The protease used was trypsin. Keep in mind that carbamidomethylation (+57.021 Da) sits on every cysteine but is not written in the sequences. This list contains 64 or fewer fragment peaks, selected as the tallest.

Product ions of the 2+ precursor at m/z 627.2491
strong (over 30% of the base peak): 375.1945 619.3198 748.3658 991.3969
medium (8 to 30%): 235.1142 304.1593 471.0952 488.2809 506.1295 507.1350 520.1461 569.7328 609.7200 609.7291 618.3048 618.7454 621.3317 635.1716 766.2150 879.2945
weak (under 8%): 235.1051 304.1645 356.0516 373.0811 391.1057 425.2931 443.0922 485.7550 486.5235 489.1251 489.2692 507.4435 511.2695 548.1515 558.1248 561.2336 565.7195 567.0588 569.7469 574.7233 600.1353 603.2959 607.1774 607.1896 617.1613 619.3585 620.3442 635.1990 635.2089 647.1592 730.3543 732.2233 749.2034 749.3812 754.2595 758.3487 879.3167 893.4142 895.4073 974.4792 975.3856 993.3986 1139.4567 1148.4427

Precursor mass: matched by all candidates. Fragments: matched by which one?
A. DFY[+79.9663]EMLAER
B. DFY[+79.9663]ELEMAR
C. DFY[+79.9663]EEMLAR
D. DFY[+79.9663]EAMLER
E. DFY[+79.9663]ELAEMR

The answer is A. b and y ion matches: 11 for A, 6 for B, 6 for C, 7 for D and 6 for E.

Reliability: confident
Identified fragments:
| m/z | ion |
|---|---|
| 304.16 | y2+ |
| 375.19 | y3+ |
| 488.28 | y4+ |
| 619.32 | y5+ |
| 748.37 | y6+ |
| 991.40 | y7+ |
| 569.73 | y8++ |
| 506.13 | b3+ |
| 635.17 | b4+ |
| 766.22 | b5+ |
| 879.29 | b6+ |
| 730.35 | y6-H2O+ |
| 617.16 | b4-H2O+ |
| 235.11 | a2+ |
| 607.18 | a4+ |
| 391.11 | int FY[+79.9663] |
| 520.15 | int FY[+79.9663]E |